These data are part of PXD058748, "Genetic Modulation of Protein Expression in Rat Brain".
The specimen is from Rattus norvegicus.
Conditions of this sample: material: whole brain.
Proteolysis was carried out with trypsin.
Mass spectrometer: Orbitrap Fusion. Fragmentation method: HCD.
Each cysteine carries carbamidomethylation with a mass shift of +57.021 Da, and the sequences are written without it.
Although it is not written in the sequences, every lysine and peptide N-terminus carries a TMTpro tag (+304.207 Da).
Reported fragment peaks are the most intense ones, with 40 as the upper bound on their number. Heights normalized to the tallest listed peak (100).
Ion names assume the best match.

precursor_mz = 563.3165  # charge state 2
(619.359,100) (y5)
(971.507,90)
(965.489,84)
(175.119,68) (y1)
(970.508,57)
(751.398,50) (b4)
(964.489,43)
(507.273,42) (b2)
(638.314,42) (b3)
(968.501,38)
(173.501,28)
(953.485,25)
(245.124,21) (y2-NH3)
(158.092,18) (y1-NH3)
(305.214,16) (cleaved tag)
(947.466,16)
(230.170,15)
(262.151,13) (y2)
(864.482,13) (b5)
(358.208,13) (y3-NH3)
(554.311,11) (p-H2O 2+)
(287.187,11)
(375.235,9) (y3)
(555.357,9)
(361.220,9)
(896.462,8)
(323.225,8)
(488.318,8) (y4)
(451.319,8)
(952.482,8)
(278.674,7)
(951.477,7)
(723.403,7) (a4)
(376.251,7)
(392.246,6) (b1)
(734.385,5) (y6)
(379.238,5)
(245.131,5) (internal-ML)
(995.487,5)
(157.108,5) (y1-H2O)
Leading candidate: SDMLLSR
Posterior probability: 99%
Other candidates: none
Formula: C41[13C]7H85N11[15N]2O15S
Calculated monoisotopic mass: 1124.6184 Da
Mass error: +0.0 ppm
Share of listed intensity explained: 48%
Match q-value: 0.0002
Measured neutral mass: 1124.618 Da